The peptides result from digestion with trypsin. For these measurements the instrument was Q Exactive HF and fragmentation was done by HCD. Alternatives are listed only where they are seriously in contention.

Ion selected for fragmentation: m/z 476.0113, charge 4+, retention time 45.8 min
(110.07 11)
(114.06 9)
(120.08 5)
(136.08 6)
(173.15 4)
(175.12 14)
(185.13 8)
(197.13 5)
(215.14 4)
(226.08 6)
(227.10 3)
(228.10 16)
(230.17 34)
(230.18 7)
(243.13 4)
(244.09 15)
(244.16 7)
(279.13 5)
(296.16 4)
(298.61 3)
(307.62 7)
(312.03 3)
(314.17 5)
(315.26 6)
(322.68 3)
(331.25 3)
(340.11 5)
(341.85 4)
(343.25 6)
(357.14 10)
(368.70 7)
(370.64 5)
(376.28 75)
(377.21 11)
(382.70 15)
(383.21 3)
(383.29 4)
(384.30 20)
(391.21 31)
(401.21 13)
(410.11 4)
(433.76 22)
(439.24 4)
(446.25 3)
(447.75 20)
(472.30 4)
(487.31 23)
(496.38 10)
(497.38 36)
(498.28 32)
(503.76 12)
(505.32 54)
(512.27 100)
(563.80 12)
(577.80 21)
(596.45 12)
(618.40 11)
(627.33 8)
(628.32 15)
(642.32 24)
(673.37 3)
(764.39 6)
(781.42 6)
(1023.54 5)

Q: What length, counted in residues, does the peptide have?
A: Its length is 11 residues.

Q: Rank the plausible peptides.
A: (+229.16)-EREHLEMELEK(+229.16)
Probability: 99%
Lower-ranked matches: none in contention

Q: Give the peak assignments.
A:
376.28 → y_1
505.32 → y_2
618.40 → y_3
322.68 → b_3++
781.42 → b_4
391.21 → b_4++
447.75 → b_5++
1023.54 → b_6
512.27 → b_6++
341.85 → b_6+++
577.80 → b_7++
642.32 → b_8++
487.31 → y_2-H2O
244.16 → y_2-H2O++
627.33 → b_3-NH3
314.17 → b_3-NH3++
764.39 → b_4-NH3
382.70 → b_4-NH3++
439.24 → b_5-NH3++
503.76 → b_6-NH3++
215.14 → internal-LE-CO
243.13 → internal-LE
110.07 → imm. H
230.17 → cleaved tag

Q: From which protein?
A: Kinectin (KTN1, Q86UP2), residues 1205 to 1215.

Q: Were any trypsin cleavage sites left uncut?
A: 1, on the C-terminal side of R2.